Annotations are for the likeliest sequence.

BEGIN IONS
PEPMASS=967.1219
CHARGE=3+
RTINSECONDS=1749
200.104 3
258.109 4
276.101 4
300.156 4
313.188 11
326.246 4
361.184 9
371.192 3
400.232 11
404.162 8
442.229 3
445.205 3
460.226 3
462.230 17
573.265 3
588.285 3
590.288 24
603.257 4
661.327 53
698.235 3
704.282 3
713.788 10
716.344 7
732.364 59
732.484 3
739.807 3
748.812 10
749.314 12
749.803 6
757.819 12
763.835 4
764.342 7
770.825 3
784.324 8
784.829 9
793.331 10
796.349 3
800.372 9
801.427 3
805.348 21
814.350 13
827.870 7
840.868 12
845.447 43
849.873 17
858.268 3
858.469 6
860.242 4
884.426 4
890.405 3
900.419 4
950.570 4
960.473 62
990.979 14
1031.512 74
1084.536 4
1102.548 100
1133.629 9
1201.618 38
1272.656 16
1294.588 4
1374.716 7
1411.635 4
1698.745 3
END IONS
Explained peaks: 361.184 y3 | 462.230 y4 | 590.288 y5 | 661.327 y6 | 732.364 y7 | 845.447 y8 | 960.473 y9 | 1031.512 y10 | 1102.548 y11 | 1201.618 y12 | 1272.656 y13 | 313.188 b3 | 460.226 b4 | 588.285 b5 | 716.344 b6 | 1411.635 b12 | 763.835 b13^2 | 814.350 b14^2 | 1698.745 b15 | 849.873 b15^2 | 445.205 y4-NH3 | 573.265 y5-NH3 | 1084.536 y11-H2O | 805.348 b14-H2O^2 | 840.868 b15-H2O^2 | 890.405 b16-H2O^2 | 200.104 internal-AQ | 258.109 internal-AAD | 276.101 internal-QM(ox) | 300.156 internal-ADL | 371.192 internal-AADL | 404.162 internal-QM(ox)Q
Proposed peptide: LAQM(ox)QQLSHQDDDTAVAADLAAQTGER (almost certain, 99%)
Modified residues: oxidation on M4
Molecular formula: C117H191N37O47S
Intensity explained: 76%
Bond coverage: 17 of 26
Source protein: Protein translocase subunit SecA (secA, A0A2T9Q7Y1)
Organism: Salmonella enterica
Observed mass: 2898.344 Da

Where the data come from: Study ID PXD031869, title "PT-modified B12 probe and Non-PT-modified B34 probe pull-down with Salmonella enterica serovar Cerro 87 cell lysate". Organism: Salmonella enterica subsp. enterica serovar Cerro. Conditions of this sample: strain: Cerro 87; material: cell lysate pull-down; medium: LB; treatment: PT-modified DNA probe B12 pull-down. enzyme=trypsin. Recorded on Q Exactive.